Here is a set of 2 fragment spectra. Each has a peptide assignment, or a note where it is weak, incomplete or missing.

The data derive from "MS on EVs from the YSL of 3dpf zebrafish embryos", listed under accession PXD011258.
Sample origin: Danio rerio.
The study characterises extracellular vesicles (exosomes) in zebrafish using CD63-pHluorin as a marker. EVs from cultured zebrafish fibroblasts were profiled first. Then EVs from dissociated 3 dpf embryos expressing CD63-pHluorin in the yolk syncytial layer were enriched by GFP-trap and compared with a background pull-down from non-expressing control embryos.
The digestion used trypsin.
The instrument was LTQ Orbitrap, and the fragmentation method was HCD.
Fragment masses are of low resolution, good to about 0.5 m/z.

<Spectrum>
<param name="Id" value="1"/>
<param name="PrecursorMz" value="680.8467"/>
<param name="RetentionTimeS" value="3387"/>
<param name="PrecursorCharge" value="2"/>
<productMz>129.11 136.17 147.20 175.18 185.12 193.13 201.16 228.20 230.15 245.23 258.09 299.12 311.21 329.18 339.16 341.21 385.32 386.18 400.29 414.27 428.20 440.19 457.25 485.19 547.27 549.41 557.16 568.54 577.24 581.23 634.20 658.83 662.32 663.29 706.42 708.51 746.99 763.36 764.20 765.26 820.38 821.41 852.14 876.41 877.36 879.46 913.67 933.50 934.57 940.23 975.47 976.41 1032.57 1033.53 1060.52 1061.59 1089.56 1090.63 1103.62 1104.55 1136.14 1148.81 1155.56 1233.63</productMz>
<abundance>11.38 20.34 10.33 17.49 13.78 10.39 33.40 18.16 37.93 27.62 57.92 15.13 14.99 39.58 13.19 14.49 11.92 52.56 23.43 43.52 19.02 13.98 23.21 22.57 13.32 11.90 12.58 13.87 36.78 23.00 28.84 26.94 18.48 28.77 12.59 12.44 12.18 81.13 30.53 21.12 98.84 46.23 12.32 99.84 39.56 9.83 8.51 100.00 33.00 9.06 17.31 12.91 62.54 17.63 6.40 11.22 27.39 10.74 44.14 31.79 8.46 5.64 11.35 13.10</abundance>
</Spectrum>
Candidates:
#1 [Carbamidomethyl]-AEAGVLGEYPAAR [medium, 80%]
#2 AE[Carbamidomethyl]AGVLGEYPAAR [very low, 5%]
The site of the modification is ambiguous.
Fragment ions, assuming the first:
* 876.41 = y8
* 763.36 = y7
* 1032.57 = y10
* 258.09 = b2
* 386.18 = b4
* 1103.62 = y11
* 414.27 = y4
* 329.18 = b3
* 877.36 = y8 isotope
* 230.15 = a2
* 577.24 = y5
* 1104.55 = y11 isotope
* 764.20 = y7 isotope
* 457.25 = a5
* 485.19 = b5
* 136.17 = imm Y
* 228.20 = y2-H2O
* 1033.53 = y10 isotope
* 175.18 = y1
* 975.47 = y9
* 299.12 = y3-H2O
* 311.21 = b3-H2O
* 976.41 = y9 isotope
* 706.42 = y6
* 129.11 = b1

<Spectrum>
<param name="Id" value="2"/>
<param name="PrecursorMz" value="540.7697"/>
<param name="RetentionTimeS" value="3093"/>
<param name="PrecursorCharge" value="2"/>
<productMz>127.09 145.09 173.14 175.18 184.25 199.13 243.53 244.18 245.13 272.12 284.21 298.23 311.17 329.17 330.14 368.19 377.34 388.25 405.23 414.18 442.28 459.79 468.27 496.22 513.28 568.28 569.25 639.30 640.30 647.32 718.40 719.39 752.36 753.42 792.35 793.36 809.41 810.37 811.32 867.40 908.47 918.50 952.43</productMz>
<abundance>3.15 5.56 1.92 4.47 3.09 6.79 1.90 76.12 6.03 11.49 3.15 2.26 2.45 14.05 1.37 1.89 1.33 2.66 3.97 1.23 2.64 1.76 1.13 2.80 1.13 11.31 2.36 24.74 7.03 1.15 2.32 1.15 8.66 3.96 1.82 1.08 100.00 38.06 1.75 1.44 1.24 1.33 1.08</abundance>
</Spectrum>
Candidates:
#1 [Carbamidomethyl]-DVGLAYTER [medium, 75%]
#2 D[Carbamidomethyl]VGLAYTER [very low, 15%]
The site of the modification is ambiguous.
Fragment ions, assuming the first:
* 809.41 = y7
* 244.18 = a2
* 810.37 = y7 isotope
* 639.30 = y5
* 329.17 = b3
* 272.12 = b2
* 568.28 = y4
* 752.36 = y6
* 640.30 = y5 isotope
* 145.09 = a1
* 175.18 = y1
* 405.23 = y3
* 753.42 = y6 isotope
* 496.22 = b5-NH3
* 388.25 = y3-NH3
* 442.28 = b4
* 311.17 = b3-H2O
* 569.25 = y4 isotope
* 513.28 = b5